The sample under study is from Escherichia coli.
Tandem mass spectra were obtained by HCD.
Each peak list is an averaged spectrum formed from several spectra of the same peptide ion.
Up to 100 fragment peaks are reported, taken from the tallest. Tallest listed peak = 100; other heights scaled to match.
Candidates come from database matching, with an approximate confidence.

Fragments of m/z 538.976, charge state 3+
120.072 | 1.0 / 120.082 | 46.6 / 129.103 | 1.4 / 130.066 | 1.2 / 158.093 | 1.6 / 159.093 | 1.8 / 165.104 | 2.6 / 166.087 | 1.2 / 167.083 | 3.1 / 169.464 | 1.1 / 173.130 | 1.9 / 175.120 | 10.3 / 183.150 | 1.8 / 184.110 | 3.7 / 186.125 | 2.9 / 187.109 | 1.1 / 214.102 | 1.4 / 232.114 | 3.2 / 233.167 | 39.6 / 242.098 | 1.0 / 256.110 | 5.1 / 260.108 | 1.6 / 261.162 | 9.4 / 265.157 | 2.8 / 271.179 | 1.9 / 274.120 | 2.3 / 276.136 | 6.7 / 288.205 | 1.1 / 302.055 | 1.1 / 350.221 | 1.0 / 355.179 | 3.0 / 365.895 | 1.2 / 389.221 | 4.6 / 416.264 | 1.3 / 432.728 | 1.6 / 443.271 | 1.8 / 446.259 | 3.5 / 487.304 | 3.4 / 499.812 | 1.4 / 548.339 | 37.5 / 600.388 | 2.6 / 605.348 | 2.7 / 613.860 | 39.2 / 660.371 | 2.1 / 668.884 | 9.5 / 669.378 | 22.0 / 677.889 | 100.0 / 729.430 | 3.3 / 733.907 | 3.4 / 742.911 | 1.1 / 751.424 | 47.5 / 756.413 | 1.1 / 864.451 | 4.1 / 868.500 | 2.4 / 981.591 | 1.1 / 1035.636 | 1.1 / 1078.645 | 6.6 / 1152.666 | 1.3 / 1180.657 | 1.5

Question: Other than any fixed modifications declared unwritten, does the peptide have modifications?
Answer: None to report.

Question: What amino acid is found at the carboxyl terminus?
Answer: R = arginine.

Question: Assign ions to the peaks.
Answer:
ion	m/z
y1 +R	175.120
y2 +L	288.205
y3 +Q	416.264
y4 +A	487.304
y5 +L	600.388
y6 +E	729.430
y7++ +R	443.271
y8++ +I	499.812
y9++ +P	548.339
y10++ +M	613.860
y11++ +Q	677.889
y12++ +F	751.424
b2 +LF	261.162
b3 +Q	389.221
y1-NH3	158.093
y2-NH3	271.179
y8-NH3	981.591
y9-NH3	1078.645
y10-NH3++	605.348
y11-H2O++	668.884
y11-NH3++	669.378
y12-NH3++	742.911
b7-H2O	868.500
a2	233.167
internal-QM-CO	232.114
internal-QM	260.108
internal-FQ	276.136
Imm-F	120.082

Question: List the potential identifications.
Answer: LFQMPIRELAQLR [0.99]